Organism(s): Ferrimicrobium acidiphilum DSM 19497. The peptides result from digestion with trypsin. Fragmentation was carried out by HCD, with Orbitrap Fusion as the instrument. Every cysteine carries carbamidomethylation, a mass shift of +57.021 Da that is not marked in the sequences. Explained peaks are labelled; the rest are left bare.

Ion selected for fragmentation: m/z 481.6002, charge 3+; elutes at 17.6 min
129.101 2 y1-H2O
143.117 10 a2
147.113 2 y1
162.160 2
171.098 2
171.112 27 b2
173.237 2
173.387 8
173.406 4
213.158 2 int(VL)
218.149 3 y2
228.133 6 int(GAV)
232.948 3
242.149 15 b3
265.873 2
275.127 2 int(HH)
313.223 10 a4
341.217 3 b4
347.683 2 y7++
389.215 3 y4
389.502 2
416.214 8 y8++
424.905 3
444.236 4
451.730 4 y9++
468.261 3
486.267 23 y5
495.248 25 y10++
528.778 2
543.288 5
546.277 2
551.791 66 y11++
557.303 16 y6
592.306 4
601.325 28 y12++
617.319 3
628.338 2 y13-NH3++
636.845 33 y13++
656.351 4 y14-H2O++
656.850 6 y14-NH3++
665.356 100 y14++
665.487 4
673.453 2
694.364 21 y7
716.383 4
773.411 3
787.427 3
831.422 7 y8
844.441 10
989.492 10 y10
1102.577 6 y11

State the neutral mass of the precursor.
In daltons, 1441.779, from (m/z − 1.00728) × 3.

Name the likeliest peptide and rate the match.
* LGAVLSAHHAPGNAK 99%